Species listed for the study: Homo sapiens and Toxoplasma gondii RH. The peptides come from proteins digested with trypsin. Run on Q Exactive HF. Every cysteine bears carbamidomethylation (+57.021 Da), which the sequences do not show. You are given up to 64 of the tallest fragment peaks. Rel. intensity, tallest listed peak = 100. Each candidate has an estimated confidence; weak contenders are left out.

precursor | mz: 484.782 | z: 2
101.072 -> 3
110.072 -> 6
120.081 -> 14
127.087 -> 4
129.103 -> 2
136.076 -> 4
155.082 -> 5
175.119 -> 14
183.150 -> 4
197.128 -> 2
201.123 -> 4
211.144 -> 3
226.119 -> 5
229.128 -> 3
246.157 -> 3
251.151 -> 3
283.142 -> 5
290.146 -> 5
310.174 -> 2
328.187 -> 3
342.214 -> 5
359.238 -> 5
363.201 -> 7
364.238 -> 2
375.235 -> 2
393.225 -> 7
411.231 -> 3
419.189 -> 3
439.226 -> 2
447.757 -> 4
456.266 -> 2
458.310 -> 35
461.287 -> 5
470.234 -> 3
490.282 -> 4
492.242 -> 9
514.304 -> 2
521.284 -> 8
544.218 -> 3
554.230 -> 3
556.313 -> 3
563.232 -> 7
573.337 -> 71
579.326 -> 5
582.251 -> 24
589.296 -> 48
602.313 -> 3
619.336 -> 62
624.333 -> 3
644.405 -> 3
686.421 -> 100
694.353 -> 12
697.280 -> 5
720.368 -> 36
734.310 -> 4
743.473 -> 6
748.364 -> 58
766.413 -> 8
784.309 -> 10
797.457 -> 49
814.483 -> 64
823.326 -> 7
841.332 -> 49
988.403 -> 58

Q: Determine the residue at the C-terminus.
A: It is arginine (R).

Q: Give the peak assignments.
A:
ion	m/z
y1	175.119
y2	246.157
y3	359.238
y4	458.310
y5	573.337
y6	686.421
y7	814.483
y8^2+	456.266
b2	155.082
b3	283.142
y2-NH3	229.128
y3-NH3	342.214
y5-NH3	556.313
y7-NH3	797.457
y8-NH3^2+	447.757
a2	127.087
internal PQ	226.119
internal LDV	328.187
imm(Q)	101.072

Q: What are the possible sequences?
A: GPQLDVLAR, high

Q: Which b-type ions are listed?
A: b2 and b3.